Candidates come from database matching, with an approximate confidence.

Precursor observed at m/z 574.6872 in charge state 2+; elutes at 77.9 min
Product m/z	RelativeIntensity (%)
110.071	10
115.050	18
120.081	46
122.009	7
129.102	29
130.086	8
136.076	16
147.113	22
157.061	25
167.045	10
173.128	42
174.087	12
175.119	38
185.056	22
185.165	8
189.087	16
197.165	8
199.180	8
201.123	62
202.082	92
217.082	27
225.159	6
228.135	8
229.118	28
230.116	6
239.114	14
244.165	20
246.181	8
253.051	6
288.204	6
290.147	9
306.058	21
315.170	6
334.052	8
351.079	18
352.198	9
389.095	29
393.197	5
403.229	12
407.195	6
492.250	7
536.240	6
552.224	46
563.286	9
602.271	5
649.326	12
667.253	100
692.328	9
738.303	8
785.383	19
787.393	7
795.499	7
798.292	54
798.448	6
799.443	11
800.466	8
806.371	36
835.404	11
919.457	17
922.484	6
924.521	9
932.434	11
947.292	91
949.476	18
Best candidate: SNC[Methylthio]MDC[Methylthio]LDR (confidence 99%)
Calculated mass: 1147.3589 Da | Intensity explained: 40% | Cleavages seen: 7 of 8 | Source protein: Phosphatidylinositol-3-phosphatase SAC1 (Sacm1l, Q9ES21) | Location: 387-395
Fragment matches: 667.253 y5; 202.082 b2; 947.292 y7; 798.292 y6; 552.224 y4; 175.119 y1; 185.056 b2-NH3; 351.079 b3; 403.229 y3; 174.087 a2; 290.147 y2; 334.052 b3-NH3
Probable co-eluting peptide: DLINEAMDVK [z=2] - 147.113 y1; 229.118 b2; 246.181 y2; 492.250 y4; 563.286 y5; 692.328 y6; 806.371 y7; 919.457 y8

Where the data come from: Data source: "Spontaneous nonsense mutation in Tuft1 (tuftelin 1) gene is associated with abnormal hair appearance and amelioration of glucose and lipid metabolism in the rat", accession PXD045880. In terms of species, the sample is from Rattus norvegicus. The sample: strain: BXH6 recombinant inbred; material: liver; genotype: Tuft1 nonsense mutant. Enzyme used for proteolysis: trypsin. The mass spectrometer used was Orbitrap Exploris 480, with HCD as the fragmentation method.